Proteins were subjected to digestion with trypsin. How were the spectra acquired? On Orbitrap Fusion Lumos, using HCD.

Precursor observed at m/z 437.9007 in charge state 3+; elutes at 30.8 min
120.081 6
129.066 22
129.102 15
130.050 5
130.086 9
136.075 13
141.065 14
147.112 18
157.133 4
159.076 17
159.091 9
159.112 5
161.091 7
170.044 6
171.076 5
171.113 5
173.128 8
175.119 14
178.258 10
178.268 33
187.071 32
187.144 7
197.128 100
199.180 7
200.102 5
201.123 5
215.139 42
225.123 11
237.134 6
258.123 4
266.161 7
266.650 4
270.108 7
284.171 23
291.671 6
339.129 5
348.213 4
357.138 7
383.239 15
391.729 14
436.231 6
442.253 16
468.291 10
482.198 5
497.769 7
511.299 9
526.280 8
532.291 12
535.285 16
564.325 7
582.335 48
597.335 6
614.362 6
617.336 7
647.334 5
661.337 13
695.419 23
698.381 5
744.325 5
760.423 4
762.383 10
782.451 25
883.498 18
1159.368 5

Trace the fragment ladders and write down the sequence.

The 3+ precursor at m/z 437.9007 corresponds to a neutral mass of 1310.680 Da.

y series (read from the C-terminus; start 19.018, water plus a proton):
y1 147.112: +128.094 = K
y2 284.171: +137.059 = H
y3 383.239: +99.068 = V
y4 511.299: +128.060 = Q
y5 582.335: +71.036 = A
y6 695.419: +113.084 = L/I
y7 782.451: +87.032 = S
y8 883.498: +101.047 = T
From the final y ion to the whole peptide (MH+): 428.19 = unidentified residues

Result: {428.19}TSLAQVHK, incomplete where a mass is shown. Any L could be I.

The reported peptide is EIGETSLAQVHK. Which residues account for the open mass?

- EIGE: calculated 428.191, observed 428.19
The whole peptide comes to 1310.683 Da, against 1310.680 measured.

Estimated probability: 0.99
Peak annotations: 147.112 y1+, 284.171 y2+, 383.239 y3+, 511.299 y4+, 582.335 y5+, 291.671 y5++, 695.419 y6+, 348.213 y6++, 782.451 y7+, 391.729 y7++, 883.498 y8+, 442.253 y8++, 535.285 y10++, 129.102 y1-H2O+, 130.086 y1-NH3+, 266.161 y2-H2O+, 497.769 y9-H2O++, 526.280 y10-H2O++, 225.123 b2-H2O+, 215.139 a2+, 436.231 AQVH internal